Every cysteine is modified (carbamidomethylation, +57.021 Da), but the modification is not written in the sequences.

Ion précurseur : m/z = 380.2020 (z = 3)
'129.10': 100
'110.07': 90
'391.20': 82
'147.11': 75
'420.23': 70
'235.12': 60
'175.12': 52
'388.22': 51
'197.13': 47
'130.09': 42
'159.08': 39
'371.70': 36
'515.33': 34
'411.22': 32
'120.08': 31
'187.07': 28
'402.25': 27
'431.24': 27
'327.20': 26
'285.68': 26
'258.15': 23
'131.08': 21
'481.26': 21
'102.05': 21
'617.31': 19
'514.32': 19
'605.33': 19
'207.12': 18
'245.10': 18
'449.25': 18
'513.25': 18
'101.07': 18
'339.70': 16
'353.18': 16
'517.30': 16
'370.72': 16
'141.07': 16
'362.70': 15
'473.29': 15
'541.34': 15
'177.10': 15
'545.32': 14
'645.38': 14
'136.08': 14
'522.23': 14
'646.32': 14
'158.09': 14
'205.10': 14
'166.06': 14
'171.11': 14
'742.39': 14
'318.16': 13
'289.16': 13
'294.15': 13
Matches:
- IGEPHTIPM[+15.9949]K 0.99
Modified residues: oxidation on M9; Molecular formula: C50H83N13O15S; Precursor mass error: -0.9 ppm; Bond coverage: 9 of 9; Neutral mass: 1137.584 Da; Order not shown by the fragments: none
Peak labels:
147.11: y1
294.15: y2
391.20: y3
605.33: y5
742.39: y6
371.70: y6++
420.23: y7++
513.25: y9++
171.11: b2
318.16: b6++
129.10: y1-H2O
130.09: y1-NH3
327.20: y3-CH4SO
541.34: y5-CH4SO
339.70: y6-CH4SO++
362.70: y6-H2O++
388.22: y7-CH4SO++
411.22: y7-H2O++
481.26: y9-CH4SO++
617.31: b6-H2O
449.25: int(PHTI)
102.05: imm(E)
110.07: imm(H)

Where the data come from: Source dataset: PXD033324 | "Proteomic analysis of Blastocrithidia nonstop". Proteomic analysis of the trypanosomatid Blastocrithidia nonstop (strain p57), which uses an unusual genetic code, was carried out to confirm that in-frame stop codons are translated. there are no comparison groups. Sample details: organism: Blastocrithidia nonstop; strain: p57; material: cells; extract: tryptic peptides (FASP). The peptides result from digestion with trypsin. Data were collected with HCD fragmentation on LTQ Orbitrap Elite.